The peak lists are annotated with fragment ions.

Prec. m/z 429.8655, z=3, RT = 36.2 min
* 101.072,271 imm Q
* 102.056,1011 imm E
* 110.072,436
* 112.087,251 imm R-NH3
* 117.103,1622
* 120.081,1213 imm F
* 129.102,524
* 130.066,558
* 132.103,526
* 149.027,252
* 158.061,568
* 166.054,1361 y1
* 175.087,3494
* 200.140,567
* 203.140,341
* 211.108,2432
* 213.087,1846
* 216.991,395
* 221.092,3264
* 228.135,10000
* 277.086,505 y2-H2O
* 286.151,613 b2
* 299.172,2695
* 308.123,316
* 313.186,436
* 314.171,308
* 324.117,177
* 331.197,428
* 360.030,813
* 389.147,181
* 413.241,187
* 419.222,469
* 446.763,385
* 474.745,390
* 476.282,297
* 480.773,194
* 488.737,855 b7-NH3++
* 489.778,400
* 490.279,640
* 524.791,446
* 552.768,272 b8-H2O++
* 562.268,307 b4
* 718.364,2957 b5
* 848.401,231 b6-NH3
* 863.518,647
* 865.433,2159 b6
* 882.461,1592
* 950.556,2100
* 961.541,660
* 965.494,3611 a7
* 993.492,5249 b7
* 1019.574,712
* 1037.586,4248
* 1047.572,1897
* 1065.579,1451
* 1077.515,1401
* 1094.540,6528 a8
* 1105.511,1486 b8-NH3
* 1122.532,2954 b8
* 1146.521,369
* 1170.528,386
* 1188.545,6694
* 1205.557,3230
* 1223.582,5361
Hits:
* REFERFQEM[Oxidation]	very high, 99%
Mods: oxidation on M9 | Theoretical neutral mass: 1286.5714 Da | Mass error: +2.6 ppm | Backbone bonds with an ion: 6 of 8 | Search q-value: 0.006 | Protein: Phosphatidylinositol 4,5-bisphosphate 3-kinase catalytic subunit alpha isoform (PIK3CA, P42336) | Order not fixed by the main ion series: R1-E2, F3-E4

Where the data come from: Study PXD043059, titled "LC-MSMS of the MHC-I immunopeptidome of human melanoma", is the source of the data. The sample analysed here came from Homo sapiens. Sample conditions: extract: MHC class I immunoprecipitated peptides. Protease treatment was omitted before the peptides were measured. Instrument: orbitrap.